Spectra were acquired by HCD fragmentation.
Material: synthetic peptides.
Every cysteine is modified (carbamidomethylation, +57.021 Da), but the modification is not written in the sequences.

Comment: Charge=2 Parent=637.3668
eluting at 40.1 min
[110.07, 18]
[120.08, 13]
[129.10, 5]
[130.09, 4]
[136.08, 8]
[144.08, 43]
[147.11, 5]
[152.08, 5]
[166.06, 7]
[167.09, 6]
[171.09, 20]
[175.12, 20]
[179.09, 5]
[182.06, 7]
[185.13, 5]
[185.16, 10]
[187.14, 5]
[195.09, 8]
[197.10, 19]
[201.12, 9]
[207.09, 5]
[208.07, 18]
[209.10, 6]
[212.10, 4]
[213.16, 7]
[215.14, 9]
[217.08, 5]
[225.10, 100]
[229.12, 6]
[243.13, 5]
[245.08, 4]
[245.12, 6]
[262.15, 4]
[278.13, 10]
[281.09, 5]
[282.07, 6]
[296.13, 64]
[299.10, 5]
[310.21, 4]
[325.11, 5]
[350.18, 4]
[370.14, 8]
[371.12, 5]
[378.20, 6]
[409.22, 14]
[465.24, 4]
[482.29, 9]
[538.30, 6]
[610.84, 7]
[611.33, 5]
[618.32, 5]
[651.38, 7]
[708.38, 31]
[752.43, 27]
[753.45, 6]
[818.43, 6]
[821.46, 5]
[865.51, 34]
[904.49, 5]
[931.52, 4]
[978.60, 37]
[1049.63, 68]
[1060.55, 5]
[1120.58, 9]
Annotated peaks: 110.07 = imm(H) | 136.08 = imm(Y) | 175.12 = y1 | 185.13 = int(AL) | 187.14 = int(LT-CO) | 197.10 = a2 | 201.12 = int(IS) | 207.09 = b2-H2O | 209.10 = int(HA) | 215.14 = int(LT) | 225.10 = b2 | 245.12 = y2-NH3 | 262.15 = y2 | 278.13 = b3-H2O | 296.13 = b3 | 378.20 = int(TLY) | 409.22 = b4 | 538.30 = y4 | 651.38 = y5 | 752.43 = y6 | 865.51 = y7 | 978.60 = y8 | 1049.63 = y9
Suggested sequence: SHALLTLYISR
Confidence in the match: firm, 99%
PTMs: none; Theoretical neutral mass: 1272.7190 Da; Precursor error: +0.0 ppm; Explained intensity: 59%; Cleavages seen: 8 of 10; Measured neutral mass: 1272.719 Da